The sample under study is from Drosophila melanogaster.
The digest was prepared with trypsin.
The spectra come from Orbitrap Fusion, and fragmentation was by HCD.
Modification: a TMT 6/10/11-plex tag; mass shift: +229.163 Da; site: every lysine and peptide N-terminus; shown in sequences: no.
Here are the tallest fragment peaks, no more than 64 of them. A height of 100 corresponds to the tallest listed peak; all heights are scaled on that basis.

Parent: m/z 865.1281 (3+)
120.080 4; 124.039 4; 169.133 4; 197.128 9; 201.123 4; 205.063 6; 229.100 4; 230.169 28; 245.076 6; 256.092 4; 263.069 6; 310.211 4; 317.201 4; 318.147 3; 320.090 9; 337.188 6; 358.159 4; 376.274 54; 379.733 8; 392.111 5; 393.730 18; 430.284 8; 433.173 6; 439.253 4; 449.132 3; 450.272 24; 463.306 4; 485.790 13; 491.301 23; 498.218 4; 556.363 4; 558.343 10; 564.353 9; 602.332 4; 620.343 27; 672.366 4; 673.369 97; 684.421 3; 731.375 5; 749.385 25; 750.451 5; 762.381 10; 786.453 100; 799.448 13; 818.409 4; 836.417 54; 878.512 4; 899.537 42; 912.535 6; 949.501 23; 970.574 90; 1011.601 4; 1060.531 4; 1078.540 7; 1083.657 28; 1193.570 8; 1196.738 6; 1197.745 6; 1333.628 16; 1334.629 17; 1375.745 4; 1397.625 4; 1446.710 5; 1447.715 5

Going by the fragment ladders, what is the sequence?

Precursor neutral mass is 2592.362 Da (m/z 865.1281, charge state 3+).

The y ladder begins at 19.018 (water plus a proton) and is read from the C-terminus:
y1 376.274: +357.256 = K(+229.16)
y2 491.301: +115.027 = D
y3 620.343: +129.042 = E
y4 749.385: +129.042 = E
y5 836.417: +87.032 = S
y6 949.501: +113.084 = L/I
y7 1078.540: +129.039 = E
y8 1193.570: +115.030 = D
y10 1397.625: +204.055 = a gap (could be C + T, or G + M(+15.99), in either order)
MH+ - last y ion: 1195.74 = an unread stretch

b series (read from the N-terminus; start 1.007, a proton):
b1 317.201: +316.194 = S with the terminal +229.16
b2 430.284: +113.083 = L/I
b3 558.343: +128.059 = Q
b4 673.369: +115.026 = D
b5 786.453: +113.084 = L/I
b6 899.537: +113.084 = L/I
b7 970.574: +71.037 = A
b8 1083.657: +113.083 = L/I
b9 1196.738: +113.081 = L/I

That gives SLQDLLALL{204.055}DELSEEDK; these steps do not settle the rest. L is written for L/I.

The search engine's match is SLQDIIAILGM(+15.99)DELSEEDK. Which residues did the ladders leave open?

GM(+15.99) weighs 204.057, for the gap of 204.055.
Total: 2592.361 Da calculated, 2592.362 Da from the precursor.

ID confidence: 99%
Fragment annotation: 201.12 is int LS; 205.06 is int GM(+15.99); 230.17 is intact tag; 245.08 is int DE; 263.07 is int M(+15.99)D; 317.20 is b1; 318.15 is int LGM(+15.99); 320.09 is int GM(+15.99)D; 358.16 is int DEL; 376.27 is y1; 392.11 is int M(+15.99)DE; 430.28 is b2; 433.17 is int LGM(+15.99)D; 449.13 is int GM(+15.99)DE; 491.30 is y2; 558.34 is b3; 602.33 is y3-H2O; 620.34 is y3; 673.37 is b4; 731.38 is y4-H2O; 749.39 is y4; 786.45 is b5; 818.41 is y5-H2O; 836.42 is y5; 899.54 is b6; 949.50 is y6; 970.57 is b7; 1060.53 is y7-H2O; 1078.54 is y7; 1083.66 is b8; 1193.57 is y8; 1196.74 is b9; 1197.75 is b9 isotope; 1333.63 is y10-CH4SO; 1334.63 is y10-CH4SO isotope; 1397.63 is y10; 1446.71 is y11-CH4SO; 1447.72 is y11-CH4SO isotope